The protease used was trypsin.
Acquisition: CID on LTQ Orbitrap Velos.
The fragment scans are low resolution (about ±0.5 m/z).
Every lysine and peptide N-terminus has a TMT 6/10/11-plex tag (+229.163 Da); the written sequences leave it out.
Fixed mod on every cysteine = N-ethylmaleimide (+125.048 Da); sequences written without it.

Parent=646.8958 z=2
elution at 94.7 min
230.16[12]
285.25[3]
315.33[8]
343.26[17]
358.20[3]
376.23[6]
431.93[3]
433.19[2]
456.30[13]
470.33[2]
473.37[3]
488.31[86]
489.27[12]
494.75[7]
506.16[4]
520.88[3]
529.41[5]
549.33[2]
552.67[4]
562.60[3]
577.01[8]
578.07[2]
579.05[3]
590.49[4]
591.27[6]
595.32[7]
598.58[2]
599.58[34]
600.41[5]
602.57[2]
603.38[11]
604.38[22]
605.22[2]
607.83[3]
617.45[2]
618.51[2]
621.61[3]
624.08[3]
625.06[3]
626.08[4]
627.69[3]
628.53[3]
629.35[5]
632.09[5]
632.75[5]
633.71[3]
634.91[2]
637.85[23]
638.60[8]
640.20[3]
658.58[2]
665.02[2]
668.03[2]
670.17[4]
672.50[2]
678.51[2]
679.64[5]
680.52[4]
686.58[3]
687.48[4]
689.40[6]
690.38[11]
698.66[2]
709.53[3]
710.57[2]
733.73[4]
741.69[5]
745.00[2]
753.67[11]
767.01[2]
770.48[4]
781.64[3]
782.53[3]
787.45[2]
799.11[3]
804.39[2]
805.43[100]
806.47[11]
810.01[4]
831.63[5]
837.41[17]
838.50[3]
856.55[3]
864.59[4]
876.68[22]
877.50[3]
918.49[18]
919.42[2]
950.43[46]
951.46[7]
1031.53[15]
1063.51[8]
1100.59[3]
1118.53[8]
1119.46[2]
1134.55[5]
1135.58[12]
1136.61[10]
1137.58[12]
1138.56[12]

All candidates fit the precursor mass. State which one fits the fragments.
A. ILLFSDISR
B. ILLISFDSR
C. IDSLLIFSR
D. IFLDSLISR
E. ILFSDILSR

Option E.

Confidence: 0.99
Assigned peaks: 488.31 is y4+, 837.41 is y7+, 950.43 is y8+, 343.26 is b1+, 456.30 is b2+, 805.43 is b5+, 918.49 is b6+, 1031.53 is b7+, 1118.53 is b8+, 358.20 is y3-NH3+, 470.33 is y4-H2O+, 787.45 is b5-H2O+, 1100.59 is b8-H2O+, 315.33 is a1+, 603.38 is b3+ or y5+, 690.38 is y6+ or b4+, 637.85 is prec-H2O++, 489.27 is y4+ isotope, 806.47 is b5+ isotope, 838.50 is y7+ isotope, 919.42 is b6+ isotope, 951.46 is y8+ isotope, 1119.46 is b8+ isotope